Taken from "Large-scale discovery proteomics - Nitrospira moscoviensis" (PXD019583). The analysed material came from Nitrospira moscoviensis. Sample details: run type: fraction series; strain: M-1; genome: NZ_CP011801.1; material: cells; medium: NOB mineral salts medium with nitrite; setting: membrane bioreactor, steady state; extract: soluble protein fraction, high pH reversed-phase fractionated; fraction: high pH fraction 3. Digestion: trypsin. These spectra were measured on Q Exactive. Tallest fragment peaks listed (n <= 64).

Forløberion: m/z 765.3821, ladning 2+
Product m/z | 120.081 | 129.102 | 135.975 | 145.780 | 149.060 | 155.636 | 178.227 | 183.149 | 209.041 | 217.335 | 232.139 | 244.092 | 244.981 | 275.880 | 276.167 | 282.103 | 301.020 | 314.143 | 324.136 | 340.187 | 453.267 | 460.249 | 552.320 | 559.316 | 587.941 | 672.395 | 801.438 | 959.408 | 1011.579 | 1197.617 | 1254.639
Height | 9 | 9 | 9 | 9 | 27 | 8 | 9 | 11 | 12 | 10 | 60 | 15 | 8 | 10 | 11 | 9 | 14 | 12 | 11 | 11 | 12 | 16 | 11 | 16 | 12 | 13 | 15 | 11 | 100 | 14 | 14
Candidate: SGMGGEPLELVIDGR
Assignment confidence: 90%
Intensity explained: 51%; Backbone bonds with an ion: 6 of 14; Observed mass: 1528.750 Da
Peak annotations:
y2	232.139
GGE internal	244.092
EPL internal	340.187
PLEL internal	453.267
y4	460.249
y5	559.316
y6	672.395
y7	801.438
y9	1011.579